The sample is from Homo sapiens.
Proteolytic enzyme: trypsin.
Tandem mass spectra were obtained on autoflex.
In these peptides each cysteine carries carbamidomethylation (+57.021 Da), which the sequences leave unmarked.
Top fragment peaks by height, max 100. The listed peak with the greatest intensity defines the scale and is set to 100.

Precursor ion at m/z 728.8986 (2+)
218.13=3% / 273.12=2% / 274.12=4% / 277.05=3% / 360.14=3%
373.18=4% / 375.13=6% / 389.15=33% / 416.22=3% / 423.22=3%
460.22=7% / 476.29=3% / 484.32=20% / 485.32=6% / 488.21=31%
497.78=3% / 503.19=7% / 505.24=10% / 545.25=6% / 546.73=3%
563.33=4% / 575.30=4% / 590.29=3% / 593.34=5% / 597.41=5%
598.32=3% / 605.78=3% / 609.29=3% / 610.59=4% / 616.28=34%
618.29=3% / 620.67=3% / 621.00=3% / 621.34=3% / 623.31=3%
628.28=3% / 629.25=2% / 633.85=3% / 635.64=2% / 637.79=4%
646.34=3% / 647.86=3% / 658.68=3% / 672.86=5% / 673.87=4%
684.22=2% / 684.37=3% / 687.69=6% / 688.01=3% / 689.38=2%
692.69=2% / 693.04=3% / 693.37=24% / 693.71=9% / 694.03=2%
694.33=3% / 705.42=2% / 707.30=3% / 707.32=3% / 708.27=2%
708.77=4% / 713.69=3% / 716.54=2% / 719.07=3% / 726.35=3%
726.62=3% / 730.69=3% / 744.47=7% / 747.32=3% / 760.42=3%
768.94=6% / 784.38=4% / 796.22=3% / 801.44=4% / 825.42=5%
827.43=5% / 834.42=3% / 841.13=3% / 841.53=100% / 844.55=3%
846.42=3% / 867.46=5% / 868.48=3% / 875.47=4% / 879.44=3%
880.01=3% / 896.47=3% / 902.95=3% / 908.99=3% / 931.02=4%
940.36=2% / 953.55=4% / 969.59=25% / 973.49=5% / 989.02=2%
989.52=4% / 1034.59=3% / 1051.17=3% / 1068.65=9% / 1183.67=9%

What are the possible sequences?
1) LCDVQPFLPVLR 99%

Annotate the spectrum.
- 274.12: b(2)
- 389.15: b(3)
- 484.32: y(4)
- 488.21: b(4)
- 503.19: int(CDVQ)
- 597.41: y(5)
- 616.28: b(5)
- 744.47: y(6)
- 841.53: y(7)
- 969.59: y(8)
- 973.49: b(8)
- 1068.65: y(9)
- 1183.67: y(10)

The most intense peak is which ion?
Peak at m/z 841.53, assigned y(7): the last 7 residues (PFLPVLR), charge 1+.

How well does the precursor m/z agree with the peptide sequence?
The theoretical m/z is 728.9027, which gives an error of -5.6 ppm.